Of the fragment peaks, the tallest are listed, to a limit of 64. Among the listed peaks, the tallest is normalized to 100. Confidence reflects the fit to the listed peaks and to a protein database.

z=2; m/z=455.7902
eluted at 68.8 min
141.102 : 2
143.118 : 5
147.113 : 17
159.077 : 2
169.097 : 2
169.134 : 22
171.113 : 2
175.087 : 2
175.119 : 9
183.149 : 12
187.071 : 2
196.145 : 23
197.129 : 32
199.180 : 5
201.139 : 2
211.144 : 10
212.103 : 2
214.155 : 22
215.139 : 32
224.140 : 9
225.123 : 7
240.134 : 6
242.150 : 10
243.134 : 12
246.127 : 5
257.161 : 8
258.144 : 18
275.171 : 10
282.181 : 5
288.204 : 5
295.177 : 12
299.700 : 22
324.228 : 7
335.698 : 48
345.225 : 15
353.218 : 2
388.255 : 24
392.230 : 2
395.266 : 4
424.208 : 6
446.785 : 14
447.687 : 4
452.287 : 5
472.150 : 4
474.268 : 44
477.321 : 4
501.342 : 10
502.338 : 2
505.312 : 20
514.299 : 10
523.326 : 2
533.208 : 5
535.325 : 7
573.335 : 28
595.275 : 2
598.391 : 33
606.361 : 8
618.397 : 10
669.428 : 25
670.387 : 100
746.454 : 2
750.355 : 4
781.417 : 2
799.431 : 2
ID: QIAPILQK
Match confidence: firm, 99%
Modifications: none | Calculated mass: 909.5648 Da | Error: +1.2 ppm | Explained intensity: 38% | Measured neutral mass: 909.566 Da | Order not shown by the fragments: Q1-I2
What each peak is: 147.113 is y1 +K | 275.171 is y2 +Q | 388.255 is y3 +L | 501.342 is y4 +I | 598.391 is y5 +P | 299.700 is y5^2+ | 669.428 is y6 +A | 242.150 is b2 +QI | 523.326 is b5 +API | 257.161 is y2-H2O | 258.144 is y2-NH3 | 224.140 is b2-H2O | 225.123 is b2-NH3 | 295.177 is b3-H2O | 392.230 is b4-H2O | 505.312 is b5-H2O | 618.397 is b6-H2O | 746.454 is b7-H2O | 214.155 is a2 | 446.785 is p-H2O^2+ | 282.181 is IAP internal | 324.228 is PIL internal | 395.266 is IAPI internal | 452.287 is PILQ internal

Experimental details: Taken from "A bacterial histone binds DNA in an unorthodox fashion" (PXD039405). Protease: trypsin. The data were collected using HCD fragmentation.